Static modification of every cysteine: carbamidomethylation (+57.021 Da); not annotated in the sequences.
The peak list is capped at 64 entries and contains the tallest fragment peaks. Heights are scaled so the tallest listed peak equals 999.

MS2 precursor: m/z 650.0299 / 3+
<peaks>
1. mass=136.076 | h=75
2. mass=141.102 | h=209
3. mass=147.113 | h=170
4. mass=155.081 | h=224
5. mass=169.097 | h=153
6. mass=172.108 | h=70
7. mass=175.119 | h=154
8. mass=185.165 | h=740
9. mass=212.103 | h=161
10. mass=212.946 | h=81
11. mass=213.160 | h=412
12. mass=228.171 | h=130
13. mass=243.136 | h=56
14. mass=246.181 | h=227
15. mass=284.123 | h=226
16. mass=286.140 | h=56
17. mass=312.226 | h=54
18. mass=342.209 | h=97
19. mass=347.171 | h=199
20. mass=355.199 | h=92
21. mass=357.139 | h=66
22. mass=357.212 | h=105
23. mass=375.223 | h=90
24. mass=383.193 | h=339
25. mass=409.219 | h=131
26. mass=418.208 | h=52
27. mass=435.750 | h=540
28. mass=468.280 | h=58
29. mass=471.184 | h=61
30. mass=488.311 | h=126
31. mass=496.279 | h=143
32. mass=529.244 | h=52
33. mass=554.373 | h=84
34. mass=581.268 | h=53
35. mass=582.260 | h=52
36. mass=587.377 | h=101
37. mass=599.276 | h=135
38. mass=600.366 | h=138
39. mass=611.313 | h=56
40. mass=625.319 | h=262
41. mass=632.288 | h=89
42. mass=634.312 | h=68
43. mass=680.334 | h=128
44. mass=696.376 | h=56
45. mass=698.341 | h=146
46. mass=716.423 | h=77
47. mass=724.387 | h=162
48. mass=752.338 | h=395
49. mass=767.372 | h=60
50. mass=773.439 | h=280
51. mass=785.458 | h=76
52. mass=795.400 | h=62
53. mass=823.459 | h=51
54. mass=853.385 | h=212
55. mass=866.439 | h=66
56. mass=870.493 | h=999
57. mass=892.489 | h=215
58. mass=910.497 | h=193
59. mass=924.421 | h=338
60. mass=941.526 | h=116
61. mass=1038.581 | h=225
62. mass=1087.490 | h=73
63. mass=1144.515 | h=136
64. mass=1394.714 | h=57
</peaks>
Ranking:
- VIVKNPDGSPAPGEVIEVK (confidence 0.99)
Monoisotopic mass: 1947.0677 Da
Precursor error: +0.1 ppm
Explained intensity: 65%
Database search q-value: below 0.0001
Protein: Alpha-2-macroglobulin (DPMN_107739, A0A9D4K7I7)
Location: 394-412
Peak labels: int PA-CO = 141.102 | y1 = 147.113 | int PG = 155.081 | int PA = 169.097 | a2 = 185.165 | int NP = 212.103 | b2 = 213.160 | y2-H2O = 228.171 | int IE = 243.136 | y2 = 246.181 | int PGE = 284.123 | int GEV = 286.140 | b3 = 312.226 | int PDGS = 357.139 | y3-H2O = 357.212 | y3 = 375.223 | int PGEV = 383.193 | y8 2+ = 435.750 | y4 = 488.311 | int PGEVI = 496.279 | y5 = 587.377 | int PGEVIE = 625.319 | y6 = 716.423 | y7 = 773.439 | b8 = 823.459 | y8 = 870.493 | b9-H2O = 892.489 | b9 = 910.497 | y9 = 941.526 | y10 = 1038.581 | y14 = 1394.714

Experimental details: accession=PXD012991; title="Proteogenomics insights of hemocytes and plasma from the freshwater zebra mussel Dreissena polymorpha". The biological material was derived from Dreissena polymorpha. Digestion was done with trypsin. Recorded on Q Exactive.